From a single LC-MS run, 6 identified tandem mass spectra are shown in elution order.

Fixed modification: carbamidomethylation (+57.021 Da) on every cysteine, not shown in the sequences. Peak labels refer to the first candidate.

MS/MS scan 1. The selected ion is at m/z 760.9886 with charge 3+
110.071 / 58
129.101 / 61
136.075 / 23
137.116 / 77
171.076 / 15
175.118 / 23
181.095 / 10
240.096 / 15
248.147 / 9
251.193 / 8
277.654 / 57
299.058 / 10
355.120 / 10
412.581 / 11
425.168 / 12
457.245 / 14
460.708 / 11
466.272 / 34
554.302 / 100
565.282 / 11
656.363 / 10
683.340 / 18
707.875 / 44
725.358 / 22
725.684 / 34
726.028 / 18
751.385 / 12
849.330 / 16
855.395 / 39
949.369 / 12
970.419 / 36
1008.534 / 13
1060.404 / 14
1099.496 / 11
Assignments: 554.30 (y(5)); 277.65 (y(5)^2); 855.40 (y(8)); 970.42 (y(9)); 136.08 (immonium Y); 175.12 (y(1)); 683.34 (y(6)); 457.25 (y(4))
ID: (+42.01)-M(+15.99)REDYDSVEQDGDEPGPQR [fairly confident, 90%]
Share of listed intensity explained: 36% | Backbone bonds with an ion: 6 of 18 | Order not fixed by the main ion series: M1-Q10, G12-D13, G16-Q18

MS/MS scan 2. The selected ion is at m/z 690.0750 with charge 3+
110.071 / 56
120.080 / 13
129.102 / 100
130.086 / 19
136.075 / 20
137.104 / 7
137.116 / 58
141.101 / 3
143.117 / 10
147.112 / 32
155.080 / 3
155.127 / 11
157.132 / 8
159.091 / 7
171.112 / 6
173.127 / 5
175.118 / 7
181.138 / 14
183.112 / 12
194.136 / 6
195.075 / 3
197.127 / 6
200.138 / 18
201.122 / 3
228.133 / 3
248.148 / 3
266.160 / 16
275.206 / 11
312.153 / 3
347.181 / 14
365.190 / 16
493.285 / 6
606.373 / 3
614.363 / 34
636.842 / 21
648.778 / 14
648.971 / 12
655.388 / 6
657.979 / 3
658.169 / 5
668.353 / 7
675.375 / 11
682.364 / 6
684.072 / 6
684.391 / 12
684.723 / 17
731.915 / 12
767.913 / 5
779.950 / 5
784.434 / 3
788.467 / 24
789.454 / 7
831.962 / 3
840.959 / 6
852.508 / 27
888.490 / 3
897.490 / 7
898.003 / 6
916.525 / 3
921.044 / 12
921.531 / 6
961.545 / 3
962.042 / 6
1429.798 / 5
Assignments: 129.10 (y(1)-H2O); 110.07 (immonium H); 614.36 (y(16)^3); 147.11 (y(1)); 852.51 (y(15)^2); 788.47 (y(14)^2); 136.08 (immonium Y); 130.09 (y(1)-NH3); 200.14 (a(2)); 684.72 (parent-NH3^3 M+1); 266.16 (HK internal); 365.19 (b(3)); 347.18 (b(3)-H2O); 921.04 (y(16)^2); 684.39 (parent-NH3^3); 731.92 (y(13)^2); 183.11 (TV-H2O internal); 275.21 (y(2)); 675.38 (y(12)^2); 897.49 (b(16)^2); 840.96 (b(15)^2); 493.29 (b(4)); 684.07 (parent-H2O^3); 962.04 (b(17)^2 M+1); 173.13 (TV-CO internal); 779.95 (y(14)-NH3^2); 155.08 (PG internal); 228.13 (b(2)); 606.37 (b(5)); 961.55 (b(17)^2); 201.12 (TV internal); 888.49 (b(16)-H2O^2)
ID: NLHKLLYNRPGTVSSLKK [fairly confident, 90%]
Share of listed intensity explained: 65% | Backbone bonds with an ion: 8 of 17 | Order not fixed by the main ion series: N1-L2, Y7-S15

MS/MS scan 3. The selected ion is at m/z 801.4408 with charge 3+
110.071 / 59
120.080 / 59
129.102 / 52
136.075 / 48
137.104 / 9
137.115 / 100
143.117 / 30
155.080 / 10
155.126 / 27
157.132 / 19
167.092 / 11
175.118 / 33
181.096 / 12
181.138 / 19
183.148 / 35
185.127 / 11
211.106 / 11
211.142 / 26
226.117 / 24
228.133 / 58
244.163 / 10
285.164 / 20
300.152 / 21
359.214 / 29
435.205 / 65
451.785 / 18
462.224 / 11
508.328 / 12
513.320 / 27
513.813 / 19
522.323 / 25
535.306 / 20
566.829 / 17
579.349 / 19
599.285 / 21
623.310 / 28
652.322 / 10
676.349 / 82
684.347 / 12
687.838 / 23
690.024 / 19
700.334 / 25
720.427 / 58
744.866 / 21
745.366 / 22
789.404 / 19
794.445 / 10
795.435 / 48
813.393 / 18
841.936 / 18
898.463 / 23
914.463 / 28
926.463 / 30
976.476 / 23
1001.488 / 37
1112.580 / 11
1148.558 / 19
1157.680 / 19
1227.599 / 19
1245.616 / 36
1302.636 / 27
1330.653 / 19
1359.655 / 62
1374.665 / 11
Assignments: 1359.66 (y(13)); 110.07 (immonium H); 120.08 (immonium F); 720.43 (b(6)); 228.13 (LGG internal); 795.44 (parent-H2O^3); 1001.49 (y(9)); 1245.62 (y(11)); 183.15 (PL-CO internal); 175.12 (y(1)); 623.31 (y(11)^2); 914.46 (y(8)); 1302.64 (y(12)); 513.32 (b(9)-H2O^2); 211.14 (PL internal); 522.32 (b(9)^2); 700.33 (y(6)); 599.29 (y(5)); 535.31 (b(4)); 285.16 (b(2)); 513.81 (b(9)-NH3^2); 1157.68 (b(11)); 1227.60 (y(11)-H2O); 579.35 (b(11)^2); 1148.56 (y(10)); 841.94 (y(16)^2); 181.10 (y(3)^2); 462.22 (y(4)); 155.08 (GP internal)
ID: QRHIGKPLLGGPFSLTTHTGER [confident, 99%]
Share of listed intensity explained: 50% | Backbone bonds with an ion: 14 of 21 | Order not fixed by the main ion series: Q1-R2, H3-I4, G5-K6, P7-L9, L15-T16, G20-E21

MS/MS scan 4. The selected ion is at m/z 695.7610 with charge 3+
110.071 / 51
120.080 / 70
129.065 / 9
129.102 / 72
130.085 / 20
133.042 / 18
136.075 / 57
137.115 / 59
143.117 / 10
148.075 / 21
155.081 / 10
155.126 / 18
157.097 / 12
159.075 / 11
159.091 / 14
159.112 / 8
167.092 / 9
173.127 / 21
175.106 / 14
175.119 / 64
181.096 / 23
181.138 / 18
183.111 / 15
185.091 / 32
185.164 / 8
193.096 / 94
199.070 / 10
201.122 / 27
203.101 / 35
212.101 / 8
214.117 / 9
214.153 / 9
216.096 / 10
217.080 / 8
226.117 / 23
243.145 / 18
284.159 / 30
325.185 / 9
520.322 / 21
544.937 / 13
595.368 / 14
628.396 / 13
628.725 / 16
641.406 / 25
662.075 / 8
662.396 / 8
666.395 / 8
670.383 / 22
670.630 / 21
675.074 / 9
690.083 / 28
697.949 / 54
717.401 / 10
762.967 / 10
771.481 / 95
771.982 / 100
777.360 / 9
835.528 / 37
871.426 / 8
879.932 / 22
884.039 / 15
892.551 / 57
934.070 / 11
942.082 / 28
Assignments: 771.98 (y(13)^2 M+1); 771.48 (y(13)^2); 120.08 (immonium F); 175.12 (y(1)); 892.55 (y(15)^2); 697.95 (y(12)^2); 835.53 (y(14)^2); 203.10 (b(2)); 185.09 (b(2)-H2O); 284.16 (b(3)-H2O); 690.08 (parent-NH3^3); 942.08 (y(16)^2); 641.41 (y(11)^2); 628.73 (y(16)^3 M+1); 884.04 (y(15)-NH3^2); 175.11 (a(2)); 595.37 (y(15)^3); 628.40 (y(16)^3); 762.97 (y(13)-NH3^2); 662.08 (y(17)^3)
ID: TTVNKFLSLANKRLPVKR [fairly confident, 90%]
Share of listed intensity explained: 46% | Backbone bonds with an ion: 8 of 17 | Order not fixed by the main ion series: S8-K17

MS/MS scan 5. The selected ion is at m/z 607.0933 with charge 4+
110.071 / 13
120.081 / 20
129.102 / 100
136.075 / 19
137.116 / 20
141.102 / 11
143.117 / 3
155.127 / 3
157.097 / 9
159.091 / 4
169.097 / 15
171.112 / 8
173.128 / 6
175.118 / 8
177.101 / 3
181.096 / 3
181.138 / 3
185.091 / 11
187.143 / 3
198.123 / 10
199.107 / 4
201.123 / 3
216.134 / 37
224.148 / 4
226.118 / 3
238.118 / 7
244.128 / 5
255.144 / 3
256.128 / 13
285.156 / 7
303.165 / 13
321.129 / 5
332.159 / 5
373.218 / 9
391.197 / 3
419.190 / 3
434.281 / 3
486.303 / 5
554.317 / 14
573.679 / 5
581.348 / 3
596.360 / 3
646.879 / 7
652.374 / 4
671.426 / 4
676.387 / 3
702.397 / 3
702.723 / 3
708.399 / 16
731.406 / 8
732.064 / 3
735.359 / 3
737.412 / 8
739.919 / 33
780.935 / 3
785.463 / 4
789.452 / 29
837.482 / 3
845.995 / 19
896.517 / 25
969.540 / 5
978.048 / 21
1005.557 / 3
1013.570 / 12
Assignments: 216.13 (b(2)); 739.92 (y(12)^2); 789.45 (y(13)^2); 896.52 (y(15)^2); 978.05 (y(16)^2); 846.00 (y(14)^2); 136.08 (immonium Y); 708.40 (y(18)^3); 169.10 (PA internal); 110.07 (immonium H); 303.17 (b(3)); 256.13 (SPA internal); 1013.57 (y(17)^2); 185.09 (SP internal); 141.10 (PA-CO internal); 198.12 (b(2)-H2O); 157.10 (SP-CO internal); 373.22 (y(3)); 731.41 (y(12)-NH3^2); 737.41 (y(19)^3); 175.12 (y(1)); 646.88 (y(11)^2); 238.12 (SPA-H2O internal); 285.16 (b(3)-H2O); 486.30 (y(4)); 332.16 (PAY internal); 969.54 (y(16)-NH3^2); 785.46 (y(7)); 199.11 (b(2)-NH3); 159.09 (immonium W); 652.37 (y(16)^3); 596.36 (y(10)^2); 780.94 (y(13)-NH3^2); 735.36 (b(7)); 837.48 (y(14)-NH3^2); 419.19 (SPAY internal)
ID: SKSPAYTLVWTRLHNGKLPTR [confident, 99%]
Share of listed intensity explained: 62% | Backbone bonds with an ion: 14 of 20 | Order not fixed by the main ion series: S1-K2, R12-H14, N15-K17, P19-T20

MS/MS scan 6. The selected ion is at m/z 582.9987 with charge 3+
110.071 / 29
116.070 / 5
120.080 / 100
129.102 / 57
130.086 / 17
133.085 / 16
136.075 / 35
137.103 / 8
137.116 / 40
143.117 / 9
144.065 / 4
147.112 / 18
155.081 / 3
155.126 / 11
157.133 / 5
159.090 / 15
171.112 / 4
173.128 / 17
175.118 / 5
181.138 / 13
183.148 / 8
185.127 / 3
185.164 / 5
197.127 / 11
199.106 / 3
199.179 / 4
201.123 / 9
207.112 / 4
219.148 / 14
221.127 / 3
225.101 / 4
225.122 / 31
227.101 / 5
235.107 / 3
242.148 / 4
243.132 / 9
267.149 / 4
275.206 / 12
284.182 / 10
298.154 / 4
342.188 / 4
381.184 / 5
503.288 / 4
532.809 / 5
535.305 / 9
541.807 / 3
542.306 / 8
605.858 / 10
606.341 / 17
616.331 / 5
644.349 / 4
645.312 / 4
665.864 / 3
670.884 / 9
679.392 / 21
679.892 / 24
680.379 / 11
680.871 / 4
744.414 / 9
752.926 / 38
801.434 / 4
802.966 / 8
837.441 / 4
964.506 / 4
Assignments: 120.08 (immonium F); 129.10 (y(1)-H2O); 752.93 (y(11)^2); 225.12 (b(2)-H2O); 110.07 (immonium H); 679.89 (y(10)^2 M+1); 679.39 (y(10)^2); 147.11 (y(1)); 130.09 (y(1)-NH3); 159.09 (immonium W); 275.21 (y(2)); 605.86 (y(9)^2); 535.31 (y(12)^3); 744.41 (y(11)-NH3^2); 243.13 (b(2)); 670.88 (y(10)-NH3^2); 116.07 (a(1)); 532.81 (y(8)-H2O^2); 144.07 (b(1)); 541.81 (y(8)^2)
ID: (+42.01)-TVFFKTLRNHWKK [confident, 99%]
Share of listed intensity explained: 55% | Backbone bonds with an ion: 7 of 12 | Order not fixed by the main ion series: T6-W11

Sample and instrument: The biological material was derived from Homo sapiens. The sample: material: primary proximal tubular epithelial cells; method: SILAC spike-in (heavy reference), Q Exactive. Fragmentation method: HCD.